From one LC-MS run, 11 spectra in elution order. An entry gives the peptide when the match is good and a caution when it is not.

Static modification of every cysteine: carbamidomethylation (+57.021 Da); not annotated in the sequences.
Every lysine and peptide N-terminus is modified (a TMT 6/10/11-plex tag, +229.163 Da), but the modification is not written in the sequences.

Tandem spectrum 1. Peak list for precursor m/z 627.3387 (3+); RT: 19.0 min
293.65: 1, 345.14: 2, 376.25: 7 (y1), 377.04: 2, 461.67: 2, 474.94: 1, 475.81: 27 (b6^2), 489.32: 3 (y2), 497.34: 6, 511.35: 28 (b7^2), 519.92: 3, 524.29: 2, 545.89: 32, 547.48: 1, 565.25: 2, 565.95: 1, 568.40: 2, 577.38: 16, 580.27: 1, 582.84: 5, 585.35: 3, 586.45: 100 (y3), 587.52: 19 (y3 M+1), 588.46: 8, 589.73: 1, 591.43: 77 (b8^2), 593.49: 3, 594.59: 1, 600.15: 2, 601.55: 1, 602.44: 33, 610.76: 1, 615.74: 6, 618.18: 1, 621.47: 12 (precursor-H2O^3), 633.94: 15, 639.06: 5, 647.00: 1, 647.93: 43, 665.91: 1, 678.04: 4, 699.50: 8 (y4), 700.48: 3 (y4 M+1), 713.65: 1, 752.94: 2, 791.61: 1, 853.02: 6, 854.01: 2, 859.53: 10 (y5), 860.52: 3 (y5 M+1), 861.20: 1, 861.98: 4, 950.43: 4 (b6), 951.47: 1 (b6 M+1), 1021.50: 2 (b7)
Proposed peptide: DLEED(-h2o)HACIPIK [0.85]
Species: Homo sapiens; Stretches of unproven order: D1-H6

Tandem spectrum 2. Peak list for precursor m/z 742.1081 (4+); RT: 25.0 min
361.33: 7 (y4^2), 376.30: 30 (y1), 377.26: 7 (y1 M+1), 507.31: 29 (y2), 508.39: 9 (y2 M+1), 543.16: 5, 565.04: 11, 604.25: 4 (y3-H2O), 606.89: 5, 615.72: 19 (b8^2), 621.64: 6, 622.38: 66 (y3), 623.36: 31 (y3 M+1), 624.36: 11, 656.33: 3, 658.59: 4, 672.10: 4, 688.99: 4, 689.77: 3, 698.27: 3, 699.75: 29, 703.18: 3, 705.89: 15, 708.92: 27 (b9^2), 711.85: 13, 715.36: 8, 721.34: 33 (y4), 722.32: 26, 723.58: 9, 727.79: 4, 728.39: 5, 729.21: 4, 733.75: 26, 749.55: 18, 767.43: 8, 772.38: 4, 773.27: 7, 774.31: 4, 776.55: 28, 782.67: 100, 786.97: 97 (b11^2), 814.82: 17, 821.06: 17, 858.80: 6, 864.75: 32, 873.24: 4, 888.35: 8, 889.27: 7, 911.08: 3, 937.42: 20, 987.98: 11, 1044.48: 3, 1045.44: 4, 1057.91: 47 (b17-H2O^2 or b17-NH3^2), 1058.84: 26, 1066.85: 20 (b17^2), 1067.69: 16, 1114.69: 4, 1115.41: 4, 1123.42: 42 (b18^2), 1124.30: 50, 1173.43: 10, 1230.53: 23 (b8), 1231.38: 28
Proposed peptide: HTQEN(deam)CETWGVNGETGTLVDMK [0.65]; HTQ(deam)ENCETWGVNGETGTLVDMK [0.20]
Species: Homo sapiens

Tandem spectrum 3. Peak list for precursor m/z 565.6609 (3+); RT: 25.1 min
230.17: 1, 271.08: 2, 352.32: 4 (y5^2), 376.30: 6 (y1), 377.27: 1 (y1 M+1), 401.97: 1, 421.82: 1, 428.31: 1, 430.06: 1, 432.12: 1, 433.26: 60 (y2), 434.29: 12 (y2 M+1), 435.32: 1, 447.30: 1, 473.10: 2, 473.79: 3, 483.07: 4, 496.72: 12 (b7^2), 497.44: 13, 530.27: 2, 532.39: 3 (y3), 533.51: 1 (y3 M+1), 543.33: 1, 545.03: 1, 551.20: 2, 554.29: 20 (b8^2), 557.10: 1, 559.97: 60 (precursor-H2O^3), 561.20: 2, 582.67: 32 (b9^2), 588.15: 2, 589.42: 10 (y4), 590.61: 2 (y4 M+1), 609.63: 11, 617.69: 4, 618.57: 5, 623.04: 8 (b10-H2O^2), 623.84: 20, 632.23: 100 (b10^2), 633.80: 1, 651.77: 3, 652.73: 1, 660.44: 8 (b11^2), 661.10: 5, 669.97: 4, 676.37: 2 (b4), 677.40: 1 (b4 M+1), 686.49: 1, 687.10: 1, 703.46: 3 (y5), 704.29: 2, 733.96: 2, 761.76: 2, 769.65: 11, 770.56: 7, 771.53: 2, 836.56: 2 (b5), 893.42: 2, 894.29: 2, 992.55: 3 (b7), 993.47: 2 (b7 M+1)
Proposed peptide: VVTFCGVNGVGK [0.99]
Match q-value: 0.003; Species: Homo sapiens; Specificity: one end was not made by the enzyme; Stretches of unproven order: V1-F4, G6-V7

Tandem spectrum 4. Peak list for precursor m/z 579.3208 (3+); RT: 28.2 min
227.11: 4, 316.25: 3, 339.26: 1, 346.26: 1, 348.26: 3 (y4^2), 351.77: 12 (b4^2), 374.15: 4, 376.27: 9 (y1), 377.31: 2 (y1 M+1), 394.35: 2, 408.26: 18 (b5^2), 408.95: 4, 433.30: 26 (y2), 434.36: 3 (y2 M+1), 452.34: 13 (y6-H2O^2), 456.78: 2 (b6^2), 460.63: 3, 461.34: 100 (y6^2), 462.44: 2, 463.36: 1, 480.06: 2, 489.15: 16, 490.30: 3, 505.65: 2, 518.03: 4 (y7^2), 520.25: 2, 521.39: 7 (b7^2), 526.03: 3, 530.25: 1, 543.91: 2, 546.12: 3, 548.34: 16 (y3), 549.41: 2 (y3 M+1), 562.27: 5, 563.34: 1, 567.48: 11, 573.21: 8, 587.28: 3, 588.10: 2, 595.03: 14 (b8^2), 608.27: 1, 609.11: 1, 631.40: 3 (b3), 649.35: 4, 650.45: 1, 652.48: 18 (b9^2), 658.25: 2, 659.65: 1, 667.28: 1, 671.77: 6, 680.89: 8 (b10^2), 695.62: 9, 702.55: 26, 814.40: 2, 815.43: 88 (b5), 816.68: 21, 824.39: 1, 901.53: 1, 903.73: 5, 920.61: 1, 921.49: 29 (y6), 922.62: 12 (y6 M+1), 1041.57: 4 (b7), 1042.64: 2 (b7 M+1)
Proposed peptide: CIQALPEFDGK [0.99]
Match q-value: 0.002; Specificity: one end was not made by the enzyme; Stretches of unproven order: C1-Q3

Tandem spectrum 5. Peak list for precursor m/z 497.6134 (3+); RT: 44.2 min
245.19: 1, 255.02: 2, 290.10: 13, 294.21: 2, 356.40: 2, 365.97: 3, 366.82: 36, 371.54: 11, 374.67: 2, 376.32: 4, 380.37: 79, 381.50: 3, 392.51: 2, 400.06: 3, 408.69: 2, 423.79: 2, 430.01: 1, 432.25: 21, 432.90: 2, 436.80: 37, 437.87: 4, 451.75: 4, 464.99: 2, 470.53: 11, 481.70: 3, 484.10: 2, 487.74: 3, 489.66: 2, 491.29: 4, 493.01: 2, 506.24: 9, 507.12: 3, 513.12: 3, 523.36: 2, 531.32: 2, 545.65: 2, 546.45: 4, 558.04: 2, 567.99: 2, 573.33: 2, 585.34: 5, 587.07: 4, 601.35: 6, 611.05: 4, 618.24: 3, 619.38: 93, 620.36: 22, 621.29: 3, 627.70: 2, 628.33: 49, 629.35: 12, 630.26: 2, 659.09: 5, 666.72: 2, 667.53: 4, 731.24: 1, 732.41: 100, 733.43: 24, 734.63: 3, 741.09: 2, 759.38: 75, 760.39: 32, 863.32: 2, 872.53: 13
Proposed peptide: no confident match

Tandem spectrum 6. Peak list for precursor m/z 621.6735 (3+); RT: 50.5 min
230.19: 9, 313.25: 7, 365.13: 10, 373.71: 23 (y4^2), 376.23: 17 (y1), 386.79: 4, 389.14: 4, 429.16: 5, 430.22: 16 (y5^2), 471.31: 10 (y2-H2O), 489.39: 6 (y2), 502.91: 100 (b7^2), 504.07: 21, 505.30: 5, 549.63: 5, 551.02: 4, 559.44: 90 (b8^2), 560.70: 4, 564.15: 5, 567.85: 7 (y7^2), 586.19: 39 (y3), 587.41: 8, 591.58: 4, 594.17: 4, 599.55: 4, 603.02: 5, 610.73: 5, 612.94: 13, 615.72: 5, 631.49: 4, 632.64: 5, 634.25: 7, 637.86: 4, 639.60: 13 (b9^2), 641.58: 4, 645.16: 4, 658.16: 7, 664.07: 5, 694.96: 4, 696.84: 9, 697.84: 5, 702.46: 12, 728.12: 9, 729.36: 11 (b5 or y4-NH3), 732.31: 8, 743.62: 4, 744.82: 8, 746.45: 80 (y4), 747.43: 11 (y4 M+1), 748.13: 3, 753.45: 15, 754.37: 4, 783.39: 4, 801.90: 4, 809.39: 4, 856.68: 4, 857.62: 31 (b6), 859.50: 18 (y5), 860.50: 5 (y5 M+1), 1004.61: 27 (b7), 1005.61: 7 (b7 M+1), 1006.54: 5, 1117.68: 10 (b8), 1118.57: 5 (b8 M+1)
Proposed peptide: EGEIAQFLCD(-h2o)IK [0.85]
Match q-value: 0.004; Species: Homo sapiens; Stretches of unproven order: E1-A5

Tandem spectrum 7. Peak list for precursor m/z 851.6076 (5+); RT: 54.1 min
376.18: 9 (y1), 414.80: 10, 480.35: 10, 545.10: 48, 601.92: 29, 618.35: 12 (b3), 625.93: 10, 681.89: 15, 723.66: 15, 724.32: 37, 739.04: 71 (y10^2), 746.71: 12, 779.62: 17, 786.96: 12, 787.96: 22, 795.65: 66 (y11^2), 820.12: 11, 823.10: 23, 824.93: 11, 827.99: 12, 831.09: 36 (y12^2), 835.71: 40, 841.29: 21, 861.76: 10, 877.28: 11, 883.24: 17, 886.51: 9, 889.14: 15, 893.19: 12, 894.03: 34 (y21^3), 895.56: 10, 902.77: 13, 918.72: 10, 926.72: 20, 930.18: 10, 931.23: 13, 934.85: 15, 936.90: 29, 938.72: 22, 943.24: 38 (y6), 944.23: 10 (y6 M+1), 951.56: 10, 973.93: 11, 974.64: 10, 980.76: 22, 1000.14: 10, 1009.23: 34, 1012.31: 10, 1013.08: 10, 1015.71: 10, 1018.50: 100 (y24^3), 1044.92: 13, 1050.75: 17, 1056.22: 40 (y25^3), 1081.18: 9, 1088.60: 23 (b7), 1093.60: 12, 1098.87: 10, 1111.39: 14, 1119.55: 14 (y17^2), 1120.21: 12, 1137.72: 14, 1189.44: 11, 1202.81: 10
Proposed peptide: MQELNNEINMQQTVIYQASQALNCCVDEEHGK via the M+1 peak [0.50]; MQELNNEIN(deam)MQQTVIYQASQALNCCVDEEHGK [0.15]; MQELNNEINMQQTVIYQASQALN(deam)CCVDEEHGK [0.10]; MQELNNEINMQQ(deam)TVIYQASQALNCCVDEEHGK [0.05]

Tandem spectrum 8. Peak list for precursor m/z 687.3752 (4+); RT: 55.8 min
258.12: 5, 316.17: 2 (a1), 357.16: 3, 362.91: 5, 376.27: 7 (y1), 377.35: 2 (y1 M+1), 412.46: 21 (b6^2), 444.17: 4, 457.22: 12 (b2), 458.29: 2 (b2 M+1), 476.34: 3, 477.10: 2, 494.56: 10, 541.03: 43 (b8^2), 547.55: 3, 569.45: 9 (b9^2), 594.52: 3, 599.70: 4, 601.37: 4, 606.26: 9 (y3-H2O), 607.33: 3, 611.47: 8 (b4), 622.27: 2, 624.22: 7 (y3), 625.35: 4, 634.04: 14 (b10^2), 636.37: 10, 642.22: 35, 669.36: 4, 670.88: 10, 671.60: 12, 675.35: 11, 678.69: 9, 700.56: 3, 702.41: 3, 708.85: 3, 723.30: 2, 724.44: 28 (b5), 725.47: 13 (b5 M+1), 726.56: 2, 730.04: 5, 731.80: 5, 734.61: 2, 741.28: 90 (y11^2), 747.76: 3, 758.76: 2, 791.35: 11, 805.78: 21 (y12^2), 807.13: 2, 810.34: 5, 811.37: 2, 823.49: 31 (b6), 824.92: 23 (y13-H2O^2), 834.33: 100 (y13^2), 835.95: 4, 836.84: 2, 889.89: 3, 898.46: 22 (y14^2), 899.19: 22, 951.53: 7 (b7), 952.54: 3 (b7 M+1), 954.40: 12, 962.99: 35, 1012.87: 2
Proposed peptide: NLPGLVQEGEPFSEEAT(-h2o)LFTK [0.35]; NLPGLVQEGEPFS(-h2o)EEATLFTK [0.20]; NLPGLVQEGEPFSE(-h2o)EATLFTK [0.10]; NLPGLVQEGEPFSEE(-h2o)ATLFTK [0.10]

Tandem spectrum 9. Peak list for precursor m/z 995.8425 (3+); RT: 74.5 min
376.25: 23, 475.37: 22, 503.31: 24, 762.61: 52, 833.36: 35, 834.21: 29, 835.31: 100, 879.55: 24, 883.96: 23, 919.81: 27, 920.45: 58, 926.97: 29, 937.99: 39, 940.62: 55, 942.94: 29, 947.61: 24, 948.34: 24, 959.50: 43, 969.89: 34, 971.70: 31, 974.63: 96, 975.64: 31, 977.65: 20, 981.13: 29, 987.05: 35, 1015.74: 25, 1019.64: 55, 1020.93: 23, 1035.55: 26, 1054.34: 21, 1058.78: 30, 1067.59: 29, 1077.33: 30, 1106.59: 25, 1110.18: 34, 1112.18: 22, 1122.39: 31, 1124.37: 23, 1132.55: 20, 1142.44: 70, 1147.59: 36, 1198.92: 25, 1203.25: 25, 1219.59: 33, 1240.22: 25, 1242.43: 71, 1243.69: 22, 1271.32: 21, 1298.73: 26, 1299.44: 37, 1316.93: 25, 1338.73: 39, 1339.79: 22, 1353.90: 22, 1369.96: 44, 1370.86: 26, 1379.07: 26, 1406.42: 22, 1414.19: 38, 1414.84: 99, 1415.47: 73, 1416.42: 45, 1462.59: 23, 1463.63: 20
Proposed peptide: unidentified

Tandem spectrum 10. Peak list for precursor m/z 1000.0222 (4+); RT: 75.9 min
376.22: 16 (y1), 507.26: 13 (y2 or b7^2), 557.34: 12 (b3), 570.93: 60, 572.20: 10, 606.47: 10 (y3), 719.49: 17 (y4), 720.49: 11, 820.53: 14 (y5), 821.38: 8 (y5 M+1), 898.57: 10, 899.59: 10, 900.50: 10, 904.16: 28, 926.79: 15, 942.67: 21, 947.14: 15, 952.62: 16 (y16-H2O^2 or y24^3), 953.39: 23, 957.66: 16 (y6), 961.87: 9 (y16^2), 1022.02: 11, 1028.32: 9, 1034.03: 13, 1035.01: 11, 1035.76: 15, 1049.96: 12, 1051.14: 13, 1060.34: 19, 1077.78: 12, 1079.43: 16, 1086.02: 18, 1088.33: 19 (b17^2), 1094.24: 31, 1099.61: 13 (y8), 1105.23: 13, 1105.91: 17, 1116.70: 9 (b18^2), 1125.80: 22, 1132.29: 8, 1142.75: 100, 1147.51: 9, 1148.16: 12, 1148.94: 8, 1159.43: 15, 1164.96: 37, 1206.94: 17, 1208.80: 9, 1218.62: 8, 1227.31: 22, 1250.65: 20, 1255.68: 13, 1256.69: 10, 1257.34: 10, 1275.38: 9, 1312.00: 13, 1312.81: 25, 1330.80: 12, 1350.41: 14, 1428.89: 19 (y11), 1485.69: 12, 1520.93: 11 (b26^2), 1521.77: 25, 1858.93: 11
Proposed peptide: VLDINDNEPVFTQDVFVGSVEELSAAHTLVMK and a sodium ion in place of a proton (+21.982 Da), position not fixed by the fragments [0.40]

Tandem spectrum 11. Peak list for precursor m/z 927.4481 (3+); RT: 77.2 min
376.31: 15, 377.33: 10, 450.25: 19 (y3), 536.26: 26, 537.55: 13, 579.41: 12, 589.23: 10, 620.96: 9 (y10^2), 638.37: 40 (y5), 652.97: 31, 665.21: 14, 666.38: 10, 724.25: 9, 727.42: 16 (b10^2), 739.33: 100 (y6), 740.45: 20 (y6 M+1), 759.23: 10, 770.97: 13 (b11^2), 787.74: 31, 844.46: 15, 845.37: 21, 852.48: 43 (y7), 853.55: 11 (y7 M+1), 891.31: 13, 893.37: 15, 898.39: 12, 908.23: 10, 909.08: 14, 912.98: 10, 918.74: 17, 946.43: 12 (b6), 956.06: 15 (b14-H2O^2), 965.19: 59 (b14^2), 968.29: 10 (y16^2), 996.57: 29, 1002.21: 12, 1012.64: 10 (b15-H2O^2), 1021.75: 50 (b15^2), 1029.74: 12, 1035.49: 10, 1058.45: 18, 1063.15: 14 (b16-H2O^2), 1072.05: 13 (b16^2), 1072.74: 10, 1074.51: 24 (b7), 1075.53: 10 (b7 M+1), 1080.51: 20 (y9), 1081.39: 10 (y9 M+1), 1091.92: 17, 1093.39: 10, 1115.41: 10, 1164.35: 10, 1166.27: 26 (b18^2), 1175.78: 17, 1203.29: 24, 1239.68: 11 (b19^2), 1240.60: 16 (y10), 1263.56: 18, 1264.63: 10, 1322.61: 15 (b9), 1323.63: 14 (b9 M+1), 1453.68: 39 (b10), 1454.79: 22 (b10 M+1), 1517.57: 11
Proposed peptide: FPEELTQTFMSCN(deam)LITGMFQR [0.95]
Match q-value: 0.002; Species: Homo sapiens; Stretches of unproven order: F1-L5, T8-F9, N13-L14, G17-M18, Q20-R21

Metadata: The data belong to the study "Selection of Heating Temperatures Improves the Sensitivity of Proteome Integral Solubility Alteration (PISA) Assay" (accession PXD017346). The sample derives from Homo sapiens. Experimental condition: material: cell line lysate. The protein sample was treated with trypsin for digestion. Instrument = Orbitrap Fusion; fragmentation = CID. Fragments were measured at unit resolution, so match them within 0.5 m/z.